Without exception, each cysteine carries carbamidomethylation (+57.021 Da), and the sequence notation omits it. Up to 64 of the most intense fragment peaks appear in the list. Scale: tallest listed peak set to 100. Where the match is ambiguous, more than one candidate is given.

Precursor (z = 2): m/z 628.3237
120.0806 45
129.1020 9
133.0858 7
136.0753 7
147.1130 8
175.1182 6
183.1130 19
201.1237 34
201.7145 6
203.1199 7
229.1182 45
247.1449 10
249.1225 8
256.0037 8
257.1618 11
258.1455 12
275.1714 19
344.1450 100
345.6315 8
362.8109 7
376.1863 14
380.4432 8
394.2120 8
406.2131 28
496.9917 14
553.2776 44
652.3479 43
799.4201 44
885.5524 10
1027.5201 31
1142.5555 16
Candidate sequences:
#1 LDDLFVFMQK, probability 0.99
Modifications: none
Calculated mass: 1254.6318 Da
Error: +0.8 ppm
Source protein: AT-rich interactive domain-containing protein 3B (ARID3B, Q8IVW6)
Taxon: Homo sapiens
Measured neutral mass: 1254.633 Da
Order not fixed by the main ion series: none
Fragment annotation:
120.0806 45 imm(F)
129.1020 9 y1-H2O
133.0858 7 n/a
136.0753 7 n/a
147.1130 8 y1
175.1182 6 n/a
183.1130 19 n/a
201.1237 34 a2
201.7145 6 n/a
203.1199 7 n/a
229.1182 45 b2
247.1449 10 internal FV
249.1225 8 n/a
256.0037 8 n/a
257.1618 11 y2-H2O
258.1455 12 y2-NH3
275.1714 19 y2
344.1450 100 b3
345.6315 8 n/a
362.8109 7 n/a
376.1863 14 internal DLF
380.4432 8 n/a
394.2120 8 internal FVF
406.2131 28 y3
496.9917 14 n/a
553.2776 44 y4
652.3479 43 y5
799.4201 44 y6
885.5524 10 n/a
1027.5201 31 y8
1142.5555 16 y9

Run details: The origin of the sample is Homo sapiens. Fragmentation mode: HCD.